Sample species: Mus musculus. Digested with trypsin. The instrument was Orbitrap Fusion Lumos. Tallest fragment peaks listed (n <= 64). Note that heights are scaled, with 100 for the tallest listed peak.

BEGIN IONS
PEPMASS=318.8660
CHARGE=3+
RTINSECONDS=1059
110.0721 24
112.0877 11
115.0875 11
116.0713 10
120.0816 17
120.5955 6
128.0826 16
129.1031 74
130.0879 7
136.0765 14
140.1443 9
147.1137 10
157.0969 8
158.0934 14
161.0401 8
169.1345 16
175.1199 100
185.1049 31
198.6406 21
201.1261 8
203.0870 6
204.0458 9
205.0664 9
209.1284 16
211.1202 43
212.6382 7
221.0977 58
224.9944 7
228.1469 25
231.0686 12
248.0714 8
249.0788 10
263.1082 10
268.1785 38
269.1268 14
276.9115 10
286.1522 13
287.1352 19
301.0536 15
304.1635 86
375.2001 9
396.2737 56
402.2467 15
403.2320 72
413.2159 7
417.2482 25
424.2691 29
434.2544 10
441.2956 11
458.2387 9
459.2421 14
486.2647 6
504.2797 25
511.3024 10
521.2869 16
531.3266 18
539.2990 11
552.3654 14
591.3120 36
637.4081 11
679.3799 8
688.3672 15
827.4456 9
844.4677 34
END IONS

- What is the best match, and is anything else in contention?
  ARPVKVER
Certainty: high

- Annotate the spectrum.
  immonium R-NH3	112.0877
y1-NH3	158.0934
y1	175.1199
b2-NH3	211.1202
b4^2	212.6382
b2	228.1469
y2-H2O	286.1522
y2-NH3	287.1352
y2	304.1635
a4	396.2737
y3	403.2320
b4	424.2691
y4	531.3266
b5	552.3654

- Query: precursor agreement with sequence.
  Using the theoretical m/z of 318.8663, one obtains an error of -0.9 ppm.